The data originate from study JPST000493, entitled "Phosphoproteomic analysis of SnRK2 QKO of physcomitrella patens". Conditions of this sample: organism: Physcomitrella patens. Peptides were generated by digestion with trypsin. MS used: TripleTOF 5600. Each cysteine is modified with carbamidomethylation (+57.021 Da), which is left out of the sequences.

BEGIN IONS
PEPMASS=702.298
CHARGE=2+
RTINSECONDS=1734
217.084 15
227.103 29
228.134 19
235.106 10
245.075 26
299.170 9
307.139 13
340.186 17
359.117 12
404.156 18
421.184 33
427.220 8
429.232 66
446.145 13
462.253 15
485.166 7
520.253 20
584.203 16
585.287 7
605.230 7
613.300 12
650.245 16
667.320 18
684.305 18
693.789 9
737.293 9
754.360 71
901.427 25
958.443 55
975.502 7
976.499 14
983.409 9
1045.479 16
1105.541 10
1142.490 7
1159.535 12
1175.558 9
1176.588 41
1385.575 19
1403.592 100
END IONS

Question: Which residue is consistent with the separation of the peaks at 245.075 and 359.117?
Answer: That is a gap of 114.042, so it matches asparagine (N) (residue mass 114.043).

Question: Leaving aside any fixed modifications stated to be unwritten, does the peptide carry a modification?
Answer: Nope.

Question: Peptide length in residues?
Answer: Peptide length = 12 residues.

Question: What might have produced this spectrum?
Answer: DENSGFSFVNCK (very strong, 99%)

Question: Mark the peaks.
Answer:
mz,ion
307.139,y2
421.184,y3
520.253,y4
667.320,y5
754.360,y6
901.427,y7
958.443,y8
1045.479,y9
1159.535,y10
245.075,b2
359.117,b3
446.145,b4
650.245,b6
983.409,b9
404.156,y3-17
1142.490,y10-17
485.166,b5-18
217.084,a2
693.789,parent-17^2
1403.592,parent
235.106,internal FS

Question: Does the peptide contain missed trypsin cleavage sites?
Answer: The peptide contains none.